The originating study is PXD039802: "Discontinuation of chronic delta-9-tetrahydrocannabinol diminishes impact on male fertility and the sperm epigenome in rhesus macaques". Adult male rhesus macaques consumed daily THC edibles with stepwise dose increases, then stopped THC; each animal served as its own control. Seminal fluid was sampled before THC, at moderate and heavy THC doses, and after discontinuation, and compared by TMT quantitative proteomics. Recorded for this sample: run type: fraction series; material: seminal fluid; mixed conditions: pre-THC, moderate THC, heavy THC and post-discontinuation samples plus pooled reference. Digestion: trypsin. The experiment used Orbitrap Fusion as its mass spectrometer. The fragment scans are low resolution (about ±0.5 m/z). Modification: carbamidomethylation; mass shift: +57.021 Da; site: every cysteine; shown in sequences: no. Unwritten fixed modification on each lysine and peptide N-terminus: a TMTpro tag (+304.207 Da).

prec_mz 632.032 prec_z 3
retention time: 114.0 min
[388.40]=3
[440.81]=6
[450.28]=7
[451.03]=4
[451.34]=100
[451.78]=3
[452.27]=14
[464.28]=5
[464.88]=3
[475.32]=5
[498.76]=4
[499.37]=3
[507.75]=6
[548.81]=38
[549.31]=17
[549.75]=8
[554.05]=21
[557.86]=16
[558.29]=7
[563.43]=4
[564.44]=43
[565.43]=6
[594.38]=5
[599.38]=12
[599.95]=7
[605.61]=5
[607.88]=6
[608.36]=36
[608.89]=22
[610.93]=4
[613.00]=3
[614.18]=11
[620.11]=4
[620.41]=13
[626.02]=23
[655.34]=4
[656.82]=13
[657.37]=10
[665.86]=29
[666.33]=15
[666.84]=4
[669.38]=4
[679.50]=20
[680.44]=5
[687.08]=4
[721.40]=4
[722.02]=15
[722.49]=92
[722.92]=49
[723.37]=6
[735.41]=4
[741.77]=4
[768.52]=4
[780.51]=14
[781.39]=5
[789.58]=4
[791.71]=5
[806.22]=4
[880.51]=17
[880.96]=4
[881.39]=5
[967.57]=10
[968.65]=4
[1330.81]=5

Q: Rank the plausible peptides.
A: SLDFLSFTDLK
Probability: 99%
Alternative assignments: n/a

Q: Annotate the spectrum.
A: 451.34 (y1) | 722.49 (b10 2+) | 564.44 (y2) | 548.81 (b7-H2O 2+) | 608.36 (b8 2+) | 665.86 (b9 2+) | 626.02 (precursor-H2O 3+) | 679.50 (y3) | 880.51 (b5) | 557.86 (b7 2+) | 780.51 (y4) | 656.82 (b9-H2O 2+) | 620.41 (b3) | 599.38 (b8-H2O 2+) | 967.57 (b6) | 440.81 (b5 2+) | 507.75 (y6 2+) | 565.43 (y2 M+1) | 475.32 (b6-H2O 2+) | 1330.81 (b9) | 464.28 (y5 2+) | 680.44 (y3 M+1) | 781.39 (y4 M+1) | 968.65 (b6 M+1)

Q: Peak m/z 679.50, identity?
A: At m/z 679.50 the ion is y3, which denotes the last 3 residues (DLK), charge 1+.